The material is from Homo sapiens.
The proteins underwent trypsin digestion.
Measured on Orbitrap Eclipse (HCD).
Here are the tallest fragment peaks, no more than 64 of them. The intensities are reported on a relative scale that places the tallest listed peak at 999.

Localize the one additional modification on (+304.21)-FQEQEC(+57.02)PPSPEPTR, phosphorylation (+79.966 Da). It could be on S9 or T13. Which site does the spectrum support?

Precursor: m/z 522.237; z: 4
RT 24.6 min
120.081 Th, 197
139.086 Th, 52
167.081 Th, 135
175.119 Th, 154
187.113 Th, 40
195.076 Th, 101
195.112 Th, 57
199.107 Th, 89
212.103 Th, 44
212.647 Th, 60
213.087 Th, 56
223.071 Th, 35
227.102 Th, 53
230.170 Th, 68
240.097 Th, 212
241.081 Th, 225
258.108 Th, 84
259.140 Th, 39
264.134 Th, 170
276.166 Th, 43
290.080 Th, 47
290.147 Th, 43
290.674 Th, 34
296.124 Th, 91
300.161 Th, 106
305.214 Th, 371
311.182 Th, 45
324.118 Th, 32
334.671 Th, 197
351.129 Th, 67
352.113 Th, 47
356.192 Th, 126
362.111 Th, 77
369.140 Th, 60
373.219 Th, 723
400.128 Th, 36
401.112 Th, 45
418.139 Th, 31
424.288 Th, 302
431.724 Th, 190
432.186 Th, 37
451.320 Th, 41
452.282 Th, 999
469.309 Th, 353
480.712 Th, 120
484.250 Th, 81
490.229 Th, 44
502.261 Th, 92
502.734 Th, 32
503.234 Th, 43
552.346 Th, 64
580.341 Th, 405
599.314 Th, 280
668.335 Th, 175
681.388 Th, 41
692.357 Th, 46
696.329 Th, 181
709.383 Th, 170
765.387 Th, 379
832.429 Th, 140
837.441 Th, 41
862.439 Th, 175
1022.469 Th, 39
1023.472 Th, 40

The ion evidence from y5++ at 300.161, y3 at 373.219 and y5 at 599.314 matches a modified S9 and not a modification on T13. The residue carrying it is S9: (+304.21)-FQEQEC(+57.02)PPS(+79.97)PEPTR.

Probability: 99%
Peaks accounted for:
  120.081 imm(F)
  175.119 y1
  187.113 y3++
  195.112 int. PP
  199.107 int. PT
  227.102 int. PE
  240.097 int. QE-H2O
  258.108 int. QE
  259.140 y2-NH3
  276.166 y2
  290.080 int. EC(+57.02)
  300.161 y5++
  305.214 whole tag
  334.671 y6-H3PO4++
  356.192 y3-NH3
  362.111 int. PPS(+79.97)
  373.219 y3
  400.128 int. QEC(+57.02)-H2O
  418.139 int. QEC(+57.02)
  424.288 a1
  431.724 y8-H3PO4++
  432.186 y7++
  452.282 b1
  480.712 y8++
  484.250 y4-H2O
  502.261 y4
  552.346 a2
  580.341 b2
  599.314 y5
  668.335 y6-H3PO4
  681.388 a3
  692.357 b3-NH3
  709.383 b3
  765.387 y7-H3PO4
  837.441 b4
  862.439 y8-H3PO4
  1022.469 y9-H3PO4
  1023.472 y9-H3PO4 isotope